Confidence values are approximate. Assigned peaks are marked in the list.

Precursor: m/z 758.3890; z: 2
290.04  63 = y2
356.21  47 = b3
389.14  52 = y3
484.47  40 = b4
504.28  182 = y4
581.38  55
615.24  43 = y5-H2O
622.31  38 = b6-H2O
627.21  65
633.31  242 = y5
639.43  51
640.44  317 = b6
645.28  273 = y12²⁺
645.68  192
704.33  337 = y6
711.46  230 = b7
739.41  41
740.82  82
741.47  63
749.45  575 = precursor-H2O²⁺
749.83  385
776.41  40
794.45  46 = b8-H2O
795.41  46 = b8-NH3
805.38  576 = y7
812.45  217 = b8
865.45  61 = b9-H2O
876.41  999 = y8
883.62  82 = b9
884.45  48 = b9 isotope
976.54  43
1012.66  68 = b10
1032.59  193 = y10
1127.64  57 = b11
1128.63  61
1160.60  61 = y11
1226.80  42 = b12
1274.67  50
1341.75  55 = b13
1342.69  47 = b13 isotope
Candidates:
1. LLEQGVATAEDVDR (99%)
Elemental formula: C63H106N18O25
Calculated mass: 1514.7577 Da
Precursor mass error: +3.8 ppm
Cleavages seen: 11 of 13
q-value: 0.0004
Protein's organism: Desulfococcus multivorans
Stretches of unproven order: G5-V6

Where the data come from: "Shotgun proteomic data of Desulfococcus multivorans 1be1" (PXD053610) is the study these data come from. The sample is from Desulfococcus multivorans DSM 2059. Recorded for this sample: strain: 1be1 (DSM 2059); material: cells; extract: whole-cell lysate, tryptic digest (soluble proteins, shotgun). Digestion protease: trypsin. The measurements were made on Bruker Daltonics amaZon series. Fragments were measured at unit resolution, so match them within 0.5 m/z.